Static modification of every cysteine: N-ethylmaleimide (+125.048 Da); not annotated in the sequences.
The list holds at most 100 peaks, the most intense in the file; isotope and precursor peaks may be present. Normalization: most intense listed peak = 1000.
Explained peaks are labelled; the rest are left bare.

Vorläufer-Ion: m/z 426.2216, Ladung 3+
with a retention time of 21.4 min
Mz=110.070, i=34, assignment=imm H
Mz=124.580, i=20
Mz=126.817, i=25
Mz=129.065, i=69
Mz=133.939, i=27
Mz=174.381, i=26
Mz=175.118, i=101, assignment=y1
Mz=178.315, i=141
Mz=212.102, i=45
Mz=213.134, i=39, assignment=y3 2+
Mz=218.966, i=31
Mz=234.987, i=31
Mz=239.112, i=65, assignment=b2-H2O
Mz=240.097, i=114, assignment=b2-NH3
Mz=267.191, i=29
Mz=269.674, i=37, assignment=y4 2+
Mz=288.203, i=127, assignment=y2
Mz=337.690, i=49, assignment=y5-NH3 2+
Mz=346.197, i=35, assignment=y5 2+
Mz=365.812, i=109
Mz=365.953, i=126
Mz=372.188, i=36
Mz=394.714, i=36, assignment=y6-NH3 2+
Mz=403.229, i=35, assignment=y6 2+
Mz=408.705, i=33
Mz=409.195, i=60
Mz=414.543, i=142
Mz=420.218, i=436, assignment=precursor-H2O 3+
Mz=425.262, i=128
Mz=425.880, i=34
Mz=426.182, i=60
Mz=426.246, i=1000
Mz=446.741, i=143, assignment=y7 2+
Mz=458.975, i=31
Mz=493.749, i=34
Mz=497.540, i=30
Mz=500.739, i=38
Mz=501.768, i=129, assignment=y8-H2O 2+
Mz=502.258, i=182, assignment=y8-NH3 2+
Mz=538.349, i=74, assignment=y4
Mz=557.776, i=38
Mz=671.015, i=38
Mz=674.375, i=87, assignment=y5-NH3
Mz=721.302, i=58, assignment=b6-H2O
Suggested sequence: QQQSNH(+15.99)IHIR
Match confidence: 90%
Lower-ranked matches: none close
Modifications: oxidation on H6; Calculated mass: 1275.6432 Da; Explained intensity: 43%; Backbone bonds with an ion: 7 of 9; Neutral mass: 1275.643 Da; Order taken from the database: none

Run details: Species listed for the study: Yarrowia lipolytica and Rhodotorula toruloides. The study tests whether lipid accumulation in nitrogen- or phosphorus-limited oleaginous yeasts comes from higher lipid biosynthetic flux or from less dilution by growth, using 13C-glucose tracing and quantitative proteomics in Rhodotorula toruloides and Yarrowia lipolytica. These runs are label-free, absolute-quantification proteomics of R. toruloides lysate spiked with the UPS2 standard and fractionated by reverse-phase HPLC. The sample: strain: IFO0880; material: cells; method: label-free data-dependent acquisition, Orbitrap Fusion Lumos. Proteolytic enzyme: trypsin. The method of fragmentation was HCD.